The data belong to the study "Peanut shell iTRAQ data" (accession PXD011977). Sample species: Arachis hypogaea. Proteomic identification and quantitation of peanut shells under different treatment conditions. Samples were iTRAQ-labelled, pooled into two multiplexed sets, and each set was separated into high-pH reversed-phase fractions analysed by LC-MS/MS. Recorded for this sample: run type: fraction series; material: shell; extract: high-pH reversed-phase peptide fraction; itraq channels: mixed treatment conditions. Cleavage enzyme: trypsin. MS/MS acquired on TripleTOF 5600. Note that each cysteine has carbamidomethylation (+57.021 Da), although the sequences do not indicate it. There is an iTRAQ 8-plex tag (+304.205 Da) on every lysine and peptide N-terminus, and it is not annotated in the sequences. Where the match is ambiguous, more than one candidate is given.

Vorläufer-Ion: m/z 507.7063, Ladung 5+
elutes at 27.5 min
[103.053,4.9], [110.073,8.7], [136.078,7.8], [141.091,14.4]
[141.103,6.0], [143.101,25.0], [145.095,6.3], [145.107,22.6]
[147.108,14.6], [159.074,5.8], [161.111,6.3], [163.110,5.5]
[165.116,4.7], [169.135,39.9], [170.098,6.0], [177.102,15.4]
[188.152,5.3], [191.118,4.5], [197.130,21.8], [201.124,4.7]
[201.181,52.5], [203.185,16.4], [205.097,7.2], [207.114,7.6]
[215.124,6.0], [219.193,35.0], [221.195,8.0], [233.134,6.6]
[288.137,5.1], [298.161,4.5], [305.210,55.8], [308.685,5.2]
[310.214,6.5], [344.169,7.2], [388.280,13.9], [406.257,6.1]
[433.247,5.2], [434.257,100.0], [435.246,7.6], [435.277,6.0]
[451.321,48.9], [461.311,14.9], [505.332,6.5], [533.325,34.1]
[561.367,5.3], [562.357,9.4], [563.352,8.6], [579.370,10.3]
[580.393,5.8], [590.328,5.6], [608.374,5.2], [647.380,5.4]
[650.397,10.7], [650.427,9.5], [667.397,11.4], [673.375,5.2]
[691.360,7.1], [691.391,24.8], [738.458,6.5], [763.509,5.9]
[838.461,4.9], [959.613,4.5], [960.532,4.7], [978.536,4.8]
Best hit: EVTGFASFKPVIAQK
Confidence: 99%
Modifications: only the fixed ones
Share of listed intensity explained: 33%
Cleavages seen: 8 of 14
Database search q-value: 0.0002
Order not shown by the fragments: T3-G4, A6-K9, P10-V11, I12-A13
Annotated peaks:
[103.053,4.9] ?, [110.073,8.7] ?, [136.078,7.8] ?, [141.091,14.4] ?
[141.103,6.0] ?, [143.101,25.0] ?, [145.095,6.3] ?, [145.107,22.6] ?
[147.108,14.6] ?, [159.074,5.8] ?, [161.111,6.3] ?, [163.110,5.5] ?
[165.116,4.7] ?, [169.135,39.9] ?, [170.098,6.0] ?, [177.102,15.4] ?
[188.152,5.3] ?, [191.118,4.5] ?, [197.130,21.8] ?, [201.124,4.7] ?
[201.181,52.5] ?, [203.185,16.4] ?, [205.097,7.2] ?, [207.114,7.6] ?
[215.124,6.0] ?, [219.193,35.0] ?, [221.195,8.0] ?, [233.134,6.6] ?
[288.137,5.1] ?, [298.161,4.5] ?, [305.210,55.8] ?, [308.685,5.2] ?
[310.214,6.5] int. PVI, [344.169,7.2] ?, [388.280,13.9] ?, [406.257,6.1] a(1)
[433.247,5.2] ?, [434.257,100.0] b(1), [435.246,7.6] ?, [435.277,6.0] ?
[451.321,48.9] y(1), [461.311,14.9] ?, [505.332,6.5] a(2), [533.325,34.1] b(2)
[561.367,5.3] y(2)-H2O, [562.357,9.4] y(2)-NH3, [563.352,8.6] ?, [579.370,10.3] y(2)
[580.393,5.8] ?, [590.328,5.6] ?, [608.374,5.2] ?, [647.380,5.4] ?
[650.397,10.7] ?, [650.427,9.5] ?, [667.397,11.4] ?, [673.375,5.2] b(4)-H2O
[691.360,7.1] ?, [691.391,24.8] b(4), [738.458,6.5] ?, [763.509,5.9] y(4)
[838.461,4.9] b(5), [959.613,4.5] y(6), [960.532,4.7] ?, [978.536,4.8] b(7)-H2O